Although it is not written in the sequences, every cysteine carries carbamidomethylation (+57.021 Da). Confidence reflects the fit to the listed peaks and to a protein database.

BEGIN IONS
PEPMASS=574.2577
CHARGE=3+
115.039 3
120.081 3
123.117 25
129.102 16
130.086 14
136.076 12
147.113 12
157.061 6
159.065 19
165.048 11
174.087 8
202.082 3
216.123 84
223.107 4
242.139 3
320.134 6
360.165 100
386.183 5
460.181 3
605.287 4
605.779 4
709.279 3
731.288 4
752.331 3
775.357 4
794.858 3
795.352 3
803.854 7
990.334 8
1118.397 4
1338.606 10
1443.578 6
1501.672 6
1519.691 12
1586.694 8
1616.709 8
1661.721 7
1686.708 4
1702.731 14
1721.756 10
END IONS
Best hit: NSYEETLDQLETLK and a calcium ion in place of two protons (+37.947 Da), position not fixed by the fragments [0.40]; else anything else [0.60]
Marked peaks: 129.102 y1-H2O, 130.086 y1-NH3, 136.076 immonium Y, 147.113 y1, 174.087 a2, 202.082 b2, 605.287 y10-H2O^2, 605.779 y10-NH3^2, 794.858 y13-H2O^2, 795.352 y13-NH3^2, 803.854 y13^2, 990.334 b8, 1118.397 b9, 1338.606 y11-H2O, 1501.672 y12-H2O, 1519.691 y12

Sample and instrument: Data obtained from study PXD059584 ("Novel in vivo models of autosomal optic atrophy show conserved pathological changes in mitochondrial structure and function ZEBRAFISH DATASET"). Sample from Danio rerio. Conditions of this sample: material: larval heads. The protease used was trypsin. Instrument of acquisition: Q Exactive. Fragments with a clear isotope pattern were recalculated as singly charged ions.